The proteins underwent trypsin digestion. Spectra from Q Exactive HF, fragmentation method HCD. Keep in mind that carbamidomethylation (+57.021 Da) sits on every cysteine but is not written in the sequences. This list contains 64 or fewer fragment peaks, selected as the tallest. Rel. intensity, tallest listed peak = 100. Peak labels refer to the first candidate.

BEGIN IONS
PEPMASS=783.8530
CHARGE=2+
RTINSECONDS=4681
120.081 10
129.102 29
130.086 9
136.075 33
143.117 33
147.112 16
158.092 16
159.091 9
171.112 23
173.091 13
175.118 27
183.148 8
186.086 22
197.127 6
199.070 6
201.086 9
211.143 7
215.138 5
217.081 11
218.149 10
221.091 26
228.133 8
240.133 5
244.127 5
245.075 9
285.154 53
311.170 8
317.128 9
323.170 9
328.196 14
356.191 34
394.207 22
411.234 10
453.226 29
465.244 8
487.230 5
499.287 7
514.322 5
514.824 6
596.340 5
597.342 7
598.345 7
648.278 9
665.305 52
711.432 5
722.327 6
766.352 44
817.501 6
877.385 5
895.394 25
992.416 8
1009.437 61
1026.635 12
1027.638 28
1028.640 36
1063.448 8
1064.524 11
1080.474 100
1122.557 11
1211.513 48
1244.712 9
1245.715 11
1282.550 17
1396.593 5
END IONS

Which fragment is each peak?
175.118 -> y1 | 453.226 -> y3 | 665.305 -> y5 | 766.352 -> y6 | 895.394 -> y7 | 1009.437 -> y8 | 1080.474 -> y9 | 1211.513 -> y10 | 1282.550 -> y11 | 1396.593 -> y12 | 171.112 -> b2 | 285.154 -> b3 | 356.191 -> b4 | 487.230 -> b5 | 158.092 -> y1-NH3 | 648.278 -> y5-NH3 | 877.385 -> y7-H2O | 992.416 -> y8-NH3 | 1063.448 -> y9-NH3 | 143.117 -> a2 | 328.196 -> a4 | 186.086 -> int NA | 228.133 -> int LN | 317.128 -> int NAM | 120.081 -> imm. F

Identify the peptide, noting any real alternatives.
GLNAMANETPDFMR
P(correct): 0.99